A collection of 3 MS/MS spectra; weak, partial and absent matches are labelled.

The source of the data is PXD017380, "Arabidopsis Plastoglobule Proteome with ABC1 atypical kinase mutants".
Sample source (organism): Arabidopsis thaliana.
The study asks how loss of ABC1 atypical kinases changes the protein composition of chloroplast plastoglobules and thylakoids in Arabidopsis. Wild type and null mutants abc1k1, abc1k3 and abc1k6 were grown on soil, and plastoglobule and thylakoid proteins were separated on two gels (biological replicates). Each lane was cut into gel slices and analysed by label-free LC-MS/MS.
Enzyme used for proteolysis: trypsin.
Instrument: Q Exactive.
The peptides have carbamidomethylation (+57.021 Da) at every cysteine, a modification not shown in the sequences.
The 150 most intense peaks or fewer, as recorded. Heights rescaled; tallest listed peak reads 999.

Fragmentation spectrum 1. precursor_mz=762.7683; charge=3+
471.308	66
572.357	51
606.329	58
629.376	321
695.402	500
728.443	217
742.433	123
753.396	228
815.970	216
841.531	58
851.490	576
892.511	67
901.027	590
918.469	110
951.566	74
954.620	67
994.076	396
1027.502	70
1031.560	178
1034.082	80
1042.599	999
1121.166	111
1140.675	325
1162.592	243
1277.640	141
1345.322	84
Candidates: {"TTPSVVAFNTKGELLVGTPAKR": "confident"}
Theoretical neutral mass: 2285.2743 Da
Fragment assignments: 471.31 -> y4, 572.36 -> y5, 629.38 -> y6, 695.40 -> y20+++, 728.44 -> y7, 742.43 -> y14++, 815.97 -> y15++, 841.53 -> y8, 851.49 -> y16++, 892.51 -> y17-NH3++, 901.03 -> y17++, 954.62 -> y9, 994.08 -> y19++, 1034.08 -> y20-NH3++, 1042.60 -> y20++, 1140.68 -> y11

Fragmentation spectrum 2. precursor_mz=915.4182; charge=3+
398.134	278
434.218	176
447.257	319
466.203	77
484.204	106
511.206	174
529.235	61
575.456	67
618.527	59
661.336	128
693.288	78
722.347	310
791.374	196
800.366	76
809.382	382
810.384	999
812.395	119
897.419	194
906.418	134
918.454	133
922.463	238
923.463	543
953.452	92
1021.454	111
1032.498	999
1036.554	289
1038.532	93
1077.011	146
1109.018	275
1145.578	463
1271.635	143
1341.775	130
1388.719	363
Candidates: {"EGNDLYM(ox)EMKESGVINEQNLAESK": "doubtful", "EGNDLYM(ox)EMKESGVINEQNIAESK": "doubtful", "EGNDLYMEM(ox)KESGVINEQNLAESK": "doubtful"}
Fragment assignments (best match): 398.13 -> b4-H2O, 434.22 -> y4, 511.21 -> b5-H2O, 529.24 -> b5, 918.45 -> y8, 953.45 -> y17++, 1032.50 -> y9, 1145.58 -> y10, 1388.72 -> y13

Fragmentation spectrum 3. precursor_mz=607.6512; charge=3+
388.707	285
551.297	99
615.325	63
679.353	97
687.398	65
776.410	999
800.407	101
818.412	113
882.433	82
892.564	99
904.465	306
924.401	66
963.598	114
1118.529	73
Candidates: {"EFKVEANVGAPQVNYR": "fairly confident"}
Theoretical neutral mass: 1819.9217 Da
Fragment assignments: 388.71 -> y6++, 551.30 -> y4, 615.33 -> b5-H2O, 679.35 -> y5, 776.41 -> y6, 800.41 -> b7-H2O, 818.41 -> b7, 904.47 -> y8